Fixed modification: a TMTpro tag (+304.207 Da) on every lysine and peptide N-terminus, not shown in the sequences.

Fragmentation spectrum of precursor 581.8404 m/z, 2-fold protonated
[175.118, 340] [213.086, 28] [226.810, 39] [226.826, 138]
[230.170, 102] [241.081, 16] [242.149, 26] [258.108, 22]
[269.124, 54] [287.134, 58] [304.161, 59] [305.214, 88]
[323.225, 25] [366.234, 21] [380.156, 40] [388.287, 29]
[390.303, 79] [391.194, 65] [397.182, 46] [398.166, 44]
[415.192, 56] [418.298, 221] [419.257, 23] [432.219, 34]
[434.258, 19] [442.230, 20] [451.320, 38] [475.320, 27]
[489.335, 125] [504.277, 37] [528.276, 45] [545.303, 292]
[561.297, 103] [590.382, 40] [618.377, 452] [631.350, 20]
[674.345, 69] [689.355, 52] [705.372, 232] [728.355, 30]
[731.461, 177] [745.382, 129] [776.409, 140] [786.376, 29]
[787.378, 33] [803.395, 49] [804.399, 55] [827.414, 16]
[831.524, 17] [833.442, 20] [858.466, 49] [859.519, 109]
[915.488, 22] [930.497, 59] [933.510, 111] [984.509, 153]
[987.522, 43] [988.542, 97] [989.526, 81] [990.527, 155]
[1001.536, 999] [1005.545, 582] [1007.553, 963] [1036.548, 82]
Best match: LAELQER
Estimated probability: 99%
Mods: only the fixed ones
Formula: C44[13C]7H88N12[15N]2O16
Calculated mass: 1161.6678 Da
Share of listed intensity explained: 33%
Precursor neutral mass: 1161.666 Da
Order taken from the database: none
Fragment assignments:
618.377,b3
175.118,y1
545.303,y4
418.298,b1
731.461,b4
745.382,y6
489.335,b2
859.519,b5
305.214,tag ion
390.303,a1
674.345,y5
304.161,y2
287.134,y2-NH3
415.192,y3-NH3
528.276,y4-NH3
590.382,a3
432.219,y3
728.355,y6-NH3
442.230,internal AELQ
831.524,a5

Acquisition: Proteolysis was carried out with trypsin. The mass spectrometer was Orbitrap Fusion Lumos.